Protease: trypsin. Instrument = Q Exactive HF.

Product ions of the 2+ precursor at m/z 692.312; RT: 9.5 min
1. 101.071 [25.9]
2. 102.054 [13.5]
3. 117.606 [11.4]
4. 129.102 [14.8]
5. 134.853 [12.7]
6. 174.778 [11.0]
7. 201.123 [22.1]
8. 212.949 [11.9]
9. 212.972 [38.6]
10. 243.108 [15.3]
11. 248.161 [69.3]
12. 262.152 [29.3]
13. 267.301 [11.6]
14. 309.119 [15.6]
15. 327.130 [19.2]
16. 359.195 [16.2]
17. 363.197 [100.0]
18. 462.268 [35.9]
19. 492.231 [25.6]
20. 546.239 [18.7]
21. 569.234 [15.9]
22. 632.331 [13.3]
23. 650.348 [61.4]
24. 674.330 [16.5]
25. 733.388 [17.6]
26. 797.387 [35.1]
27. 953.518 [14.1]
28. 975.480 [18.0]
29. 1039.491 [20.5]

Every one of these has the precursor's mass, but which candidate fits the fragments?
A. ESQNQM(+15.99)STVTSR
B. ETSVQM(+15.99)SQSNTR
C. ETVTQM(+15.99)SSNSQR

Chosen: A (ESQNQM(+15.99)STVTSR).

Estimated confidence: 99%
Identified fragments: 101.071 -> Q immonium | 102.054 -> a1 | 201.123 -> internal TV | 243.108 -> internal QN | 262.152 -> y2 | 327.130 -> b3-H2O | 363.197 -> y3 | 462.268 -> y4 | 569.234 -> b5-H2O | 632.331 -> y6-H2O | 650.348 -> y6 | 733.388 -> y7-CH4SO | 797.387 -> y7 | 1039.491 -> y9